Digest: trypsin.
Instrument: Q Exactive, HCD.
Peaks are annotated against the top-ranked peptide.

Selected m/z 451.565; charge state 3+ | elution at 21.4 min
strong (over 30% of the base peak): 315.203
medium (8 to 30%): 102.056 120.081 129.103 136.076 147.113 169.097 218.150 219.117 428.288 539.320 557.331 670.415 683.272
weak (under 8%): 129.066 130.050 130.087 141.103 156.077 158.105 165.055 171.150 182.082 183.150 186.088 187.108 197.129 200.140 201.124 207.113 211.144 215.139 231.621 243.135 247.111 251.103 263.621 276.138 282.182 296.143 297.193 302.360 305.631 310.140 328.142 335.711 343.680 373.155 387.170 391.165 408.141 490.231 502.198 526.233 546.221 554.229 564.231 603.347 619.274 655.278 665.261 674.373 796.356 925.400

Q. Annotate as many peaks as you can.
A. y1 at 147.11, y2 at 218.15, y3 at 315.20, y3^2 at 158.11, y4 at 428.29, y5 at 557.33, y6 at 670.42, y6^2 at 335.71, b2 at 276.14, b3 at 391.17, b4 at 554.23, b5 at 683.27, b6 at 796.36, b7 at 925.40, y1-H2O at 129.10, y1-NH3 at 130.09, y2-H2O at 200.14, y2-NH3 at 201.12, y3-H2O at 297.19, y5-H2O at 539.32, b3-H2O at 373.16, b4-CH4SO at 490.23, b5-CH4SO at 619.27, b5-H2O at 665.26, a4 at 526.23, a5 at 655.28, int PA-CO at 141.10, int PA at 169.10, int IP-CO at 183.15, int IP at 211.14, int EI-CO at 215.14, int EI at 243.14, int IPA at 282.18, int DYE at 408.14, imm. E at 102.06, imm. Y at 136.08

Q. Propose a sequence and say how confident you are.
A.
1) M[+15.9949]KDYEIEIPAK (very high)

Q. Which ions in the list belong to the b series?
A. b2, b3, b4, b5, b6 and b7.

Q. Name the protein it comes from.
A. Succinate dehydrogenase iron-sulfur subunit (JBJ86_08280, A0AAN5PJA6), residues 24 to 34 (not unique: other genes encoding it, 1).

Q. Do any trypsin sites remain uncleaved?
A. 1: after K2.